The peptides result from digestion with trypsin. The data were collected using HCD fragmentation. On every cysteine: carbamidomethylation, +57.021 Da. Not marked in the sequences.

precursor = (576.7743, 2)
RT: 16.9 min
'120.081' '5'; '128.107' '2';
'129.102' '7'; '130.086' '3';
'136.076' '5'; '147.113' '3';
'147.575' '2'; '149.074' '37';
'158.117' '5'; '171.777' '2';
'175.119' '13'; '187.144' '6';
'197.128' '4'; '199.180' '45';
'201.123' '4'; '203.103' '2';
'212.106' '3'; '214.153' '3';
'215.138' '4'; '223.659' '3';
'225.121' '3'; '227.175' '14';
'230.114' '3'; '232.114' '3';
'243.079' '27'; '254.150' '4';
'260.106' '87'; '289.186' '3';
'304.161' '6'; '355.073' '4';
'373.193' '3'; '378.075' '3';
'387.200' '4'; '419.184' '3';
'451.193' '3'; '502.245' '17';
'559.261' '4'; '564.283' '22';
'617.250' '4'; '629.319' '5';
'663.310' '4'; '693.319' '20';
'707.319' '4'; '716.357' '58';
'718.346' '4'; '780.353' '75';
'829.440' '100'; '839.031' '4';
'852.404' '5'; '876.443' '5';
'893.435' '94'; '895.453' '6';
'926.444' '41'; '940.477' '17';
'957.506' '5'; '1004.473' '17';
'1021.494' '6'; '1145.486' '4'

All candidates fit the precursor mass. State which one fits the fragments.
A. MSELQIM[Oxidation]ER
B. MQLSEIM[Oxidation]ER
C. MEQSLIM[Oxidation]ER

B.

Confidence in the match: 99%
Peaks accounted for: 175.119 is y1 | 304.161 is y2 | 451.193 is y3 | 564.283 is y4 | 693.319 is y5 | 780.353 is y6 | 893.435 is y7 | 1021.494 is y8 | 260.106 is b2 | 373.193 is b3 | 387.200 is y3-64 | 629.319 is y5-64 | 716.357 is y6-64 | 829.440 is y7-64 | 1004.473 is y8-17 | 502.245 is y8-18^2+ | 243.079 is b2-17 | 232.114 is a2 | 201.123 is int LS